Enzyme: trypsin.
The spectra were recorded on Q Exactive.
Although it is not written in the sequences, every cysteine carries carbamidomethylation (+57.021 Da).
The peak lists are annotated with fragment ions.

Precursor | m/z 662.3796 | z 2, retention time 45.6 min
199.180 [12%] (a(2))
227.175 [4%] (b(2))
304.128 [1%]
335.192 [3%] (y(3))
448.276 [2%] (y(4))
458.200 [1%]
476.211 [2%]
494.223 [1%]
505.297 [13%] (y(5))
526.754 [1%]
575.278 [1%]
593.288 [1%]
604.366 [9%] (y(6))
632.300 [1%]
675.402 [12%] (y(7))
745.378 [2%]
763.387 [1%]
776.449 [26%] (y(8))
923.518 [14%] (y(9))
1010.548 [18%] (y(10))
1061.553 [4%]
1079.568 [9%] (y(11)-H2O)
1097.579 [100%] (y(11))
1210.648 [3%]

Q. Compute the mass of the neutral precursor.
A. Taking the proton mass 1.00728 off the m/z and then multiplying by 2 gives 1322.745 Da.

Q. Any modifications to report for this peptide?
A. The answer is no.

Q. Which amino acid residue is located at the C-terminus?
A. Lysine, written K.

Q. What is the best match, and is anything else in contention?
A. LISSFTAVGLSTK (0.99)

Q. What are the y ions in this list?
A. y3, y4, y5, y6, y7, y8, y9, y10 and y11.